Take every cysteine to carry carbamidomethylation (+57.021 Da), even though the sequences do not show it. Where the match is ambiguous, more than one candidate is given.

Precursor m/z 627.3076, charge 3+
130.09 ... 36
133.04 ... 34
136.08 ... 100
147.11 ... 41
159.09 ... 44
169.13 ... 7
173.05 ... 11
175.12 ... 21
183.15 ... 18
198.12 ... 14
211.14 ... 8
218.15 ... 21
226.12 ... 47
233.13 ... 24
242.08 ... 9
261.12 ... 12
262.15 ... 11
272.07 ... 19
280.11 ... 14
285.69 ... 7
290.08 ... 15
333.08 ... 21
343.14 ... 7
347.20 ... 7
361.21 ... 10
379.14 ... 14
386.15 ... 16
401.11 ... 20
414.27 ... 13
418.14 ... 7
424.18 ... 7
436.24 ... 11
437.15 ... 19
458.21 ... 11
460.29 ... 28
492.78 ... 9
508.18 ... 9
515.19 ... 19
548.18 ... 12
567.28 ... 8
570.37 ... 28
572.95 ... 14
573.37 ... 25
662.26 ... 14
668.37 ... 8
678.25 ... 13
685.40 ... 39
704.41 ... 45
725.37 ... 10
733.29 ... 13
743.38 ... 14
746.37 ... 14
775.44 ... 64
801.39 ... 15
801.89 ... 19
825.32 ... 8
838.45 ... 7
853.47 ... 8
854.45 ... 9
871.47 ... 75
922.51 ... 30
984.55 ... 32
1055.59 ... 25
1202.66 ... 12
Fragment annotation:
130.09	y1-NH3
133.04	imm(C(cam))
136.08	imm(Y)
147.11	y1
159.09	imm(W)
198.12	int PQ-CO
218.15	y2
226.12	int PQ
233.13	a2
261.12	b2
272.07	int CE-H2O
285.69	y5 2+
290.08	int CE
386.15	int PQC
414.27	y4
418.14	int QCE
436.24	y7 2+
437.15	int CEF
458.21	int WDR
492.78	y8 2+
508.18	int CEFA
515.19	int PQCE
570.37	y5
572.95	y14 3+
662.26	int PQCEF
668.37	y6-NH3
678.25	b5
685.40	y6
733.29	int PQCEFA
746.37	y12 2+
801.39	y13-H2O 2+
801.89	y13-NH3 2+
825.32	b6
853.47	y7-H2O
854.45	y7-NH3
871.47	y7
984.55	y8
1055.59	y9
1202.66	y10
Proposed peptide: YPQCEFALWDRPVAK 0.99
Error: -4.1 ppm
Intensity explained: 67%
Bonds covered: 12 of 14
Organism: Nitrospira moscoviensis
Observed mass: 1878.901 Da

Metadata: The sample analysed here came from Nitrospira moscoviensis. Sample details: run type: fraction series; strain: M-1; genome: NZ_CP011801.1; material: cells; medium: NOB mineral salts medium with nitrite; setting: membrane bioreactor, steady state; extract: soluble protein fraction, high pH reversed-phase fractionated; fraction: high pH fraction 6. Peptides were produced with trypsin as the protease. These spectra were measured on Q Exactive.